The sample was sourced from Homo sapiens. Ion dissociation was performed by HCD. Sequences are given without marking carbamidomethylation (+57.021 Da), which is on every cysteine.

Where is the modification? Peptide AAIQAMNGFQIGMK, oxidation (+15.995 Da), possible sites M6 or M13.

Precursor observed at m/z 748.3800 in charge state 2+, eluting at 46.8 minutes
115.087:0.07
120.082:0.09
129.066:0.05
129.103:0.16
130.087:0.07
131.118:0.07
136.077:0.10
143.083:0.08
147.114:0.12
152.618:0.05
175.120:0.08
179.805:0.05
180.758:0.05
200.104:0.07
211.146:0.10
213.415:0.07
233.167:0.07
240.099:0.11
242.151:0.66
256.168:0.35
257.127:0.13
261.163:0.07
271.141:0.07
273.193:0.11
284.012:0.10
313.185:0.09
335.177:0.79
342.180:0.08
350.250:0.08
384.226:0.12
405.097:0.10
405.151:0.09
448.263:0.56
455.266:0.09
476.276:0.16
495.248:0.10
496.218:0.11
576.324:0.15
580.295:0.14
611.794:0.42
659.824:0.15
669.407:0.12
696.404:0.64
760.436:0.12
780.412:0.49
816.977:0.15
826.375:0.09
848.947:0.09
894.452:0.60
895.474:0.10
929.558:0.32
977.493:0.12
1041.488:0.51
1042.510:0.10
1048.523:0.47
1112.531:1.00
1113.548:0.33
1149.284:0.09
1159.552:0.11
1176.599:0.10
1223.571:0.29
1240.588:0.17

The modification is assigned to M6: AAIQAM[Oxidation]NGFQIGMK. Putting the modification on M6 matches y(3) at 335.177, y(4) at 448.263 and y(8) at 894.452; putting it on M13 does not.

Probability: 99%
Fragment ions: y(10) (1112.531); y(3) (335.177); internal-IQ (242.151); y(8) (894.452); y(4) (448.263); y(9) (1041.488); y(7) (780.412); b(3) (256.168); y(11)-NH3 (1223.571); y(11) (1240.588); y(1)-H2O (129.103); y(5) (576.324); y(1) (147.114); y(9)-CH4SO (977.493); b(4) (384.226); F immonium (120.082); b(5) (455.266); b(2) (143.083); internal-QA (200.104); y(1)-NH3 (130.087); a(2) (115.087)